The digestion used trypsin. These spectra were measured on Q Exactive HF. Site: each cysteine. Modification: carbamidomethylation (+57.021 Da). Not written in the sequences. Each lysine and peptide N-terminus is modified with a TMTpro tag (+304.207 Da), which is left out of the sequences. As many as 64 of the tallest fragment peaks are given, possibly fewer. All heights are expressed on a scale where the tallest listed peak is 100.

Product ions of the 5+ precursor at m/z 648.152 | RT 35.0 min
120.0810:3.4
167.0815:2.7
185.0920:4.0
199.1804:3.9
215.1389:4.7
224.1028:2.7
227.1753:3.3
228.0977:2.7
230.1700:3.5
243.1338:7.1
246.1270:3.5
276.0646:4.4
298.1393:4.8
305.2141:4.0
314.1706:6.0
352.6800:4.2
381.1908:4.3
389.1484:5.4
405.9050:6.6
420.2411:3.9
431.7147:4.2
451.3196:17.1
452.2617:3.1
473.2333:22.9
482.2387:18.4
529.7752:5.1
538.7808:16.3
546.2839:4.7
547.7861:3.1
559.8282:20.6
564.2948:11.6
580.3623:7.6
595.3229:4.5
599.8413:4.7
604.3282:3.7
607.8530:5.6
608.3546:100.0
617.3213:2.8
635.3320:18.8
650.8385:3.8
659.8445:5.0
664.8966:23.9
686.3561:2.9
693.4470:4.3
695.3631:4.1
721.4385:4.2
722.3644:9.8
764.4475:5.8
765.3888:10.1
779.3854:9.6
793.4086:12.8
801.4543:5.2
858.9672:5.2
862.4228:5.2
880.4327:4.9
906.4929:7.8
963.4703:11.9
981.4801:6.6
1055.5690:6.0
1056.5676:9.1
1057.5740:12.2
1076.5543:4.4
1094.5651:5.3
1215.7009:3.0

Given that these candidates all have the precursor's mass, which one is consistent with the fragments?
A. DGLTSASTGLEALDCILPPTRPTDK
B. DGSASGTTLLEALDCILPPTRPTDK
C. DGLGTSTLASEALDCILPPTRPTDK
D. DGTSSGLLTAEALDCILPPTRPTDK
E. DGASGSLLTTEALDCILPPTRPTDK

B

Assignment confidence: 99%
Peaks accounted for: [(451.3196, "y1"), (764.4475, "y4"), (559.8282, "y7 2+"), (1215.7009, "y8"), (608.3546, "y8 2+"), (405.9050, "y8 3+"), (664.8966, "y9 2+"), (721.4385, "y10 2+"), (801.4543, "y11 2+"), (858.9672, "y12 2+"), (420.2411, "b1"), (564.2948, "b3"), (635.3320, "b4"), (722.3644, "b5"), (779.3854, "b6"), (880.4327, "b7"), (981.4801, "b8"), (1094.5651, "b9"), (452.2617, "y5-NH3 2+"), (599.8413, "y8-NH3 2+"), (546.2839, "b3-H2O"), (617.3213, "b4-H2O"), (862.4228, "b7-H2O"), (963.4703, "b8-H2O"), (1076.5543, "b9-H2O"), (199.1804, "internal LL-CO"), (215.1389, "internal TL"), (227.1753, "internal LL"), (243.1338, "internal LE"), (276.0646, "internal DC"), (314.1706, "internal LEA"), (389.1484, "internal LDC"), (305.2141, "tag ion")]